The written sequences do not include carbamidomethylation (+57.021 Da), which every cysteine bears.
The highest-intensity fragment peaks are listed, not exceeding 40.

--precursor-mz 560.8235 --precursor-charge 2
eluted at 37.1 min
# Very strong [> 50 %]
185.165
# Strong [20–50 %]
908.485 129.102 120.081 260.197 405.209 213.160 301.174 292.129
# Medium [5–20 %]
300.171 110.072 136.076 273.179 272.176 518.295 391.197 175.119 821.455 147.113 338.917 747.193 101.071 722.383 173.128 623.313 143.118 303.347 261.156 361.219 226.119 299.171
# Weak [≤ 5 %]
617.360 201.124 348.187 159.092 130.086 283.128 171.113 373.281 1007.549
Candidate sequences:
* IVSGFVIGSNK: 99%
Theoretical neutral mass: 1119.6288 Da
Precursor error: +3.2 ppm
Neutral mass: 1119.632 Da
Order not fixed by the main ion series: G4-F5
Assignments: 120.081 (immonium F), 129.102 (y1-H2O), 130.086 (y1-NH3), 143.118 (internal IG-CO), 147.113 (y1), 171.113 (internal IG), 185.165 (a2), 213.160 (b2), 261.156 (y2), 292.129 (internal SGF), 348.187 (y3), 391.197 (internal VSGF), 405.209 (y4), 518.295 (y5), 617.360 (y6), 821.455 (y8), 908.485 (y9), 1007.549 (y10)

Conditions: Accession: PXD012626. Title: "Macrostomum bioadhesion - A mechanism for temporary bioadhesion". The sample derives from Macrostomum lignano. Protein cleavage by trypsin. Instrument and fragmentation method: Q Exactive, HCD.